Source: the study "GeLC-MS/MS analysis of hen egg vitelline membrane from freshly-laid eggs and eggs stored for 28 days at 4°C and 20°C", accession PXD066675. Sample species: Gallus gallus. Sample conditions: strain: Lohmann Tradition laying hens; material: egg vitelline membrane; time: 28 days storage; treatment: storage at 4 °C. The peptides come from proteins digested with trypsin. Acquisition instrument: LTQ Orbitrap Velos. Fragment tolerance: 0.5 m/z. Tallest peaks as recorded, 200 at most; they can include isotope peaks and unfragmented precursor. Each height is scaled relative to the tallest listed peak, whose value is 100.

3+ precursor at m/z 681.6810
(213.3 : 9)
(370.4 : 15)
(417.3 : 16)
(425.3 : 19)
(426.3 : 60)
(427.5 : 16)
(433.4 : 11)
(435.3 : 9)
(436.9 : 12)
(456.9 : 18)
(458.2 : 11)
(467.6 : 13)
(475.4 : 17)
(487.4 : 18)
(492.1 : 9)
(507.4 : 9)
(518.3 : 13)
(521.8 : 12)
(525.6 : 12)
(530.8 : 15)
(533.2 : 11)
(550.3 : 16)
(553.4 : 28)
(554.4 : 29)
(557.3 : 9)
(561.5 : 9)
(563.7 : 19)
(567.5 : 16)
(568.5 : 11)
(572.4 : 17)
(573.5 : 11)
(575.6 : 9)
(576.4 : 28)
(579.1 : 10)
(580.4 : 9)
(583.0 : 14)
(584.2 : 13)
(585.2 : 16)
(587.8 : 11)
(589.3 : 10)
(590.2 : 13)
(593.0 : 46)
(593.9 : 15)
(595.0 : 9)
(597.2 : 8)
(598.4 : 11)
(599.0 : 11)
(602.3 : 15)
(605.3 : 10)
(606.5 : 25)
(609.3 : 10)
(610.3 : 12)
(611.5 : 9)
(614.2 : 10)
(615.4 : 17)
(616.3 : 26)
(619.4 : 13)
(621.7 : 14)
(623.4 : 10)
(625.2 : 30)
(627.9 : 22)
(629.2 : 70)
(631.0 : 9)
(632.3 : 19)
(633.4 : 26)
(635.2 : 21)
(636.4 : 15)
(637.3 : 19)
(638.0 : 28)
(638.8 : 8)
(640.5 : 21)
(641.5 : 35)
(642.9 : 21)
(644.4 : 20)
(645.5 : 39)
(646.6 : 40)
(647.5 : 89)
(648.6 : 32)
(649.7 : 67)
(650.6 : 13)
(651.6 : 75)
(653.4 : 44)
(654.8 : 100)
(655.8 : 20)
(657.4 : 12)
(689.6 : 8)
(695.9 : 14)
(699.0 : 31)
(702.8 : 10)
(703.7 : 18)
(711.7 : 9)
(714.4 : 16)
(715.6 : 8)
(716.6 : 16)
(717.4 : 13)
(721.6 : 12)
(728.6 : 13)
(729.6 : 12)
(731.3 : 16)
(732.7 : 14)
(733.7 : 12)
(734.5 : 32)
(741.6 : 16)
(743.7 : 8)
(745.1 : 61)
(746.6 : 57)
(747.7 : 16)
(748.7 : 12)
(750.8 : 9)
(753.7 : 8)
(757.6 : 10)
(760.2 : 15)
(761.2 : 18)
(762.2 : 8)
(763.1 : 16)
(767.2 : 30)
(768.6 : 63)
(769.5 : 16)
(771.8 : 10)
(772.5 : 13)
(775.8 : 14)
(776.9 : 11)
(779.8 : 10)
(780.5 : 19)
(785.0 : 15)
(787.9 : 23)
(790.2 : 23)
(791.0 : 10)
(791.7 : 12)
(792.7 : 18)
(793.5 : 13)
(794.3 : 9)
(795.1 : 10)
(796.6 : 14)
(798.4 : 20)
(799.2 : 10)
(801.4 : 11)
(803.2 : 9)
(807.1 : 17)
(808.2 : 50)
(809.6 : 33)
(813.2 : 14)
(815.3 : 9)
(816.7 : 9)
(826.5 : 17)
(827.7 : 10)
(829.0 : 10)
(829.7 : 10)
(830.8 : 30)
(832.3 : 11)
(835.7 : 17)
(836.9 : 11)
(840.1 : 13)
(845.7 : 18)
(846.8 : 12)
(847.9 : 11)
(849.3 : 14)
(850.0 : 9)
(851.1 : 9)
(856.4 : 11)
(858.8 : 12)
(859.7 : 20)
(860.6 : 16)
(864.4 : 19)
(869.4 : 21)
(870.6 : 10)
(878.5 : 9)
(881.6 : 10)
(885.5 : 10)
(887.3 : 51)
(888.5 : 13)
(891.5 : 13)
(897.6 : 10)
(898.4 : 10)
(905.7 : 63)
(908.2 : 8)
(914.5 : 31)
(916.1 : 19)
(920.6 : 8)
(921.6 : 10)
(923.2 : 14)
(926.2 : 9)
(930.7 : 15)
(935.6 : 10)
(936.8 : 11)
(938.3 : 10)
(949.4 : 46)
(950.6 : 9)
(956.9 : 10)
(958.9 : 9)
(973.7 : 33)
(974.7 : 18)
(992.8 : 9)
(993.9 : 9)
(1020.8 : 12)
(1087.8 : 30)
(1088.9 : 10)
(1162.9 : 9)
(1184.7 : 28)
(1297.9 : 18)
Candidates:
- VVETNYDEYALVATQISK (probable)
Mods: none; Calculated mass: 2042.0208 Da; Mass error: +0.2 ppm; Matched intensity: 16%; Bond coverage: 9 of 17; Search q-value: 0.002; Residues the ladder does not order: E3-T4, N5-A10, Q15-I16
Fragment matches: y4 = 475.4, y5 = 576.4, b10^2+ = 593.0, y6 = 647.5, y6 13C = 648.6, b11^2+ = 649.7, b12^2+ = 699.0, b13^2+ = 734.5, y7 = 746.6, y7 13C = 747.7, y14^2+ = 808.2, y8 = 859.7, b16^2+ = 905.7, y16^2+ = 923.2, b17^2+ = 949.4